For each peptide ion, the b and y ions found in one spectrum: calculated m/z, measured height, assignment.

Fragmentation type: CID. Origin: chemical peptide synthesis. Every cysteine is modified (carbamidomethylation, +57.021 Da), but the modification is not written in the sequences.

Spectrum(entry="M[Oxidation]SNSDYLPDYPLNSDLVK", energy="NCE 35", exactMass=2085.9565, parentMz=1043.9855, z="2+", peak_mz=np.array([1260.647, 827.324, 885.504, 1373.731, 1202.467, 714.240, 551.177, 1536.794, 675.367, 359.265, 561.324, 788.451, 1412.604, 1651.821, 1048.567, 1163.594, 687.369, 1940.858, 1738.853, 474.292, 970.468, 630.827, 1841.790, 768.901, 1728.706, 582.301, 924.377, 826.414, 1526.647, 436.150, 1852.896]), int=np.array([100, 29, 28, 16, 11, 5, 4, 4, 3, 3, 3, 3, 2, 2, 1, 1, 1, 1, 1, 1, 1, 1, 1, 1, 1, 1, 1, 1, 1, 1, 1]), ion=["y11", "b7", "y8", "y12", "b10", "b6", "b5", "y13", "y6", "y3", "y5", "y7", "b12", "y14", "y9", "y10", "y12(2+)", "b17", "y15", "y4", "y17(2+)", "y11(2+)", "b16", "y13(2+)", "b15", "y10(2+)", "b8", "y14(2+)", "b13", "b4", "y16"])

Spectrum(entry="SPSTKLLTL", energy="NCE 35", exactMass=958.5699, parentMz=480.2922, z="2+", peak_mz=np.array([775.492, 436.776, 727.435, 828.483, 233.150, 185.092, 414.745, 688.460, 587.413, 388.250, 614.351, 501.267, 373.172, 346.234, 272.124, 459.318, 872.545, 364.221, 307.679, 251.137, 294.210]), int=np.array([100, 94, 86, 60, 60, 50, 29, 26, 23, 15, 12, 10, 6, 5, 5, 4, 3, 1, 1, 1, 1]), ion=["y7", "y8(2+)", "b7", "b8", "y2", "b2", "b8(2+)", "y6", "y5", "y7(2+)", "b6", "b5", "b4", "y3", "b3", "y4", "y8", "b7(2+)", "b6(2+)", "b5(2+)", "y5(2+)"])

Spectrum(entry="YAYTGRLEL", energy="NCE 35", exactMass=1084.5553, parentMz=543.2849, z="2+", peak_mz=np.array([851.462, 688.399, 477.738, 587.351, 426.235, 235.108, 398.171, 499.219, 954.468, 825.425, 922.499, 712.341, 530.330, 374.229, 261.145, 413.216, 556.240, 461.753, 294.179]), int=np.array([100, 60, 52, 45, 43, 41, 19, 17, 14, 8, 7, 5, 3, 2, 2, 1, 1, 1, 1]), ion=["y7", "y6", "b8(2+)", "y5", "y7(2+)", "b2", "b3", "b4", "b8", "b7", "y8", "b6", "y4", "y3", "y2", "b7(2+)", "b5", "y8(2+)", "y5(2+)"])

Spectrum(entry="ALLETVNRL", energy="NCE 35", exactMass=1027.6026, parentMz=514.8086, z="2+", peak_mz=np.array([449.261, 602.362, 731.405, 422.748, 844.489, 402.246, 501.314, 427.255, 298.213, 185.128, 627.371, 528.303, 897.515, 288.203, 479.290, 741.414, 366.206, 301.685, 251.161, 957.573]), int=np.array([100, 54, 48, 39, 36, 36, 28, 21, 18, 17, 12, 10, 9, 6, 3, 3, 1, 1, 1, 1]), ion=["b8(2+)", "y5", "y6", "y7(2+)", "y7", "y3", "y4", "b4", "b3", "b2", "b6", "b5", "b8", "y2", "y8(2+)", "b7", "y6(2+)", "y5(2+)", "y4(2+)", "y8"])

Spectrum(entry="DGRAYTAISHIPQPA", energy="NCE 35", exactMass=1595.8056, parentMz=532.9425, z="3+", peak_mz=np.array([705.860, 187.108, 593.304, 641.831, 749.394, 754.386, 412.219, 424.717, 735.342, 468.233, 431.743, 467.261, 368.175, 862.478, 741.397, 662.362, 315.166, 848.426, 712.886, 1185.601, 563.257, 332.656, 525.303, 375.201, 634.835, 664.305, 599.317, 536.762, 329.157, 935.458, 400.194, 282.132, 1072.517, 173.056, 933.515, 165.082]), int=np.array([100, 14, 8, 3, 3, 2, 2, 1, 1, 1, 1, 1, 1, 1, 1, 1, 1, 1, 1, 1, 1, 1, 1, 1, 1, 1, 1, 1, 1, 1, 1, 1, 1, 1, 1, 1]), ion=["b13(2+)", "y2", "b11(2+)", "b12(2+)", "y7", "b14(2+)", "y4", "b8(2+)", "b7", "b9(2+)", "y8(2+)", "y9(2+)", "b7(2+)", "y8", "y14(2+)", "y6", "y3", "b8", "y13(2+)", "b11", "b5", "b6(2+)", "y5", "y7(2+)", "y12(2+)", "b6", "y11(2+)", "b10(2+)", "b3", "b9", "b4", "b5(2+)", "b10", "b2", "y9", "b3(2+)"])

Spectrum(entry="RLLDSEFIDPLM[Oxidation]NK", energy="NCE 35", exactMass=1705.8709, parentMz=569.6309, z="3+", peak_mz=np.array([545.282, 733.355, 861.446, 618.328, 487.769, 367.181, 309.668, 431.227, 714.378, 423.723, 497.257, 846.439, 974.531, 723.869, 1089.557, 498.303, 521.275, 408.191, 650.351, 261.141, 261.156, 780.890, 593.809, 585.336, 357.693, 383.277, 993.507, 605.295, 775.892, 270.192, 719.350, 293.171, 1186.610, 192.142, 204.599]), int=np.array([100, 99, 66, 66, 61, 35, 33, 33, 31, 27, 21, 17, 13, 11, 10, 9, 9, 7, 7, 4, 4, 4, 3, 2, 2, 2, 2, 1, 1, 1, 1, 1, 1, 1, 1]), ion=["b9(2+)", "y6", "b7", "y5", "b8(2+)", "y6(2+)", "y5(2+)", "b7(2+)", "b6", "y7(2+)", "y8(2+)", "y7", "b8", "b12(2+)", "b9", "b4", "y4", "y3", "b11(2+)", "y4(2+)", "y2", "b13(2+)", "b10(2+)", "b5", "b6(2+)", "b3", "y8", "y10(2+)", "y13(2+)", "b2", "y12(2+)", "b5(2+)", "b10", "b3(2+)", "y3(2+)"])

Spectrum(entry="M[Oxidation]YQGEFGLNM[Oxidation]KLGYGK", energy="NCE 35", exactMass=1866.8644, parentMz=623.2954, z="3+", peak_mz=np.array([715.361, 779.390, 860.922, 861.387, 548.795, 439.165, 311.106, 772.297, 463.742, 520.284, 686.850, 424.219, 829.319, 537.303, 926.476, 666.292, 367.198, 406.720, 496.186, 812.433, 722.834, 942.403, 665.398, 333.203, 204.134, 751.344, 1039.560, 1243.650, 1056.446, 1096.582, 1203.481, 184.102]), int=np.array([100, 78, 26, 26, 20, 14, 13, 10, 10, 8, 5, 5, 3, 3, 2, 2, 2, 2, 2, 1, 1, 1, 1, 1, 1, 1, 1, 1, 1, 1, 1, 1]), ion=["y13(2+)", "y14(2+)", "y15(2+)", "b15(2+)", "y10(2+)", "b3", "b2", "b6", "y8(2+)", "y9(2+)", "y12(2+)", "y4", "b7", "y5", "y8", "b11(2+)", "y3", "y7(2+)", "b4", "y7", "b12(2+)", "b8", "y6", "y6(2+)", "y2", "b13(2+)", "y9", "y11", "b9", "y10", "b10", "y3(2+)"])

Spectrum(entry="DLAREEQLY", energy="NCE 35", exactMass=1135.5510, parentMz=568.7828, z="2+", peak_mz=np.array([955.484, 842.400, 182.081, 456.257, 295.165, 714.342, 908.447, 423.224, 681.309, 837.410, 229.118, 585.299, 357.674, 552.266, 454.727, 511.269, 300.155, 228.632, 293.153, 419.209, 1021.531]), int=np.array([100, 79, 23, 22, 20, 18, 12, 8, 6, 6, 5, 5, 3, 2, 2, 2, 2, 1, 1, 1, 1]), ion=["b8", "b7", "y1", "b4", "y2", "b6", "y7", "y3", "y5", "y6", "b2", "b5", "b6(2+)", "y4", "y7(2+)", "y8(2+)", "b3", "b4(2+)", "b5(2+)", "y6(2+)", "y8"])

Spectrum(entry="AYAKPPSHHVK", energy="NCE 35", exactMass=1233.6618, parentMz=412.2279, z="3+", peak_mz=np.array([500.788, 582.320, 235.108, 401.222, 801.437, 465.269, 383.240, 544.785, 495.251, 306.145, 260.653, 426.722, 520.299, 147.113, 358.192, 704.384, 246.181, 715.377, 314.676, 607.331, 852.436, 352.696, 434.240, 192.124, 266.150, 628.345, 304.169, 929.532]), int=np.array([100, 25, 18, 17, 14, 10, 5, 5, 5, 3, 2, 2, 2, 1, 1, 1, 1, 1, 1, 1, 1, 1, 1, 1, 1, 1, 1, 1]), ion=["y9(2+)", "y10(2+)", "b2", "y7(2+)", "y7", "y8(2+)", "y3", "b10(2+)", "b9(2+)", "b3", "y4(2+)", "b8(2+)", "y4", "y1", "b7(2+)", "y6", "y2", "b7", "b6(2+)", "y5", "b8", "y6(2+)", "b4", "y3(2+)", "b5(2+)", "b6", "y5(2+)", "y8"])

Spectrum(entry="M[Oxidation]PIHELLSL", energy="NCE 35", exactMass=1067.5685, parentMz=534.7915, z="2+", peak_mz=np.array([469.244, 850.449, 219.134, 495.238, 737.365, 425.728, 937.481, 412.747, 369.186, 332.218, 824.488, 624.281, 245.095, 711.404, 445.302, 356.205, 921.540, 358.180, 248.123, 574.345]), int=np.array([100, 71, 34, 28, 27, 21, 16, 11, 9, 7, 6, 5, 5, 4, 3, 2, 2, 2, 2, 1]), ion=["b8(2+)", "b7", "y2", "b4", "b6", "b7(2+)", "b8", "y7(2+)", "b6(2+)", "y3", "y7", "b5", "b2", "y6", "y4", "y6(2+)", "y8", "b3", "b4(2+)", "y5"])

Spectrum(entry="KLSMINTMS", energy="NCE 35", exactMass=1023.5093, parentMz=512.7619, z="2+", peak_mz=np.array([460.241, 460.259, 573.343, 788.433, 919.474, 452.181, 394.720, 687.386, 565.265, 237.090, 783.338, 338.138, 329.218, 696.305, 896.422, 242.186, 344.197, 287.175]), int=np.array([100, 100, 94, 88, 81, 60, 39, 27, 15, 14, 9, 9, 8, 7, 7, 6, 1, 1]), ion=["b8(2+)", "b4", "b5", "b7", "b8", "y4", "b7(2+)", "b6", "y5", "y2", "y7", "y3", "b3", "y6", "y8", "b2", "b6(2+)", "b5(2+)"])

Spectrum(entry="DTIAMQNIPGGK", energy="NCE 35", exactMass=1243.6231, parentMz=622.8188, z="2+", peak_mz=np.array([358.208, 887.429, 514.781, 915.472, 844.435, 713.394, 585.336, 401.203, 532.244, 984.482, 471.293, 330.166, 660.302, 774.345, 1098.525, 217.082, 261.156, 565.305, 458.239, 1041.503, 1028.556, 357.201, 204.134, 293.171, 1129.603]), int=np.array([100, 73, 19, 17, 16, 12, 9, 8, 8, 7, 6, 4, 4, 4, 4, 3, 3, 3, 3, 2, 2, 1, 1, 1, 1]), ion=["y4", "b8", "y10(2+)", "y9", "y8", "y7", "y6", "b4", "b5", "b9", "y5", "b3", "b6", "b7", "b11", "b2", "y3", "y11(2+)", "y9(2+)", "b10", "y10", "y7(2+)", "y2", "y6(2+)", "y11"])

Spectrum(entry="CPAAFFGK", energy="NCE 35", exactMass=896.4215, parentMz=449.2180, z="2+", peak_mz=np.array([640.345, 498.271, 569.308, 351.203, 369.203, 329.128, 737.398, 400.165, 258.091, 204.134, 751.323, 694.302, 547.233, 147.113, 320.676, 285.158]), int=np.array([100, 74, 58, 51, 40, 32, 29, 18, 15, 13, 11, 9, 7, 4, 3, 1]), ion=["y6", "y4", "y5", "y3", "y7(2+)", "b3", "y7", "b4", "b2", "y2", "b7", "b6", "b5", "y1", "y6(2+)", "y5(2+)"])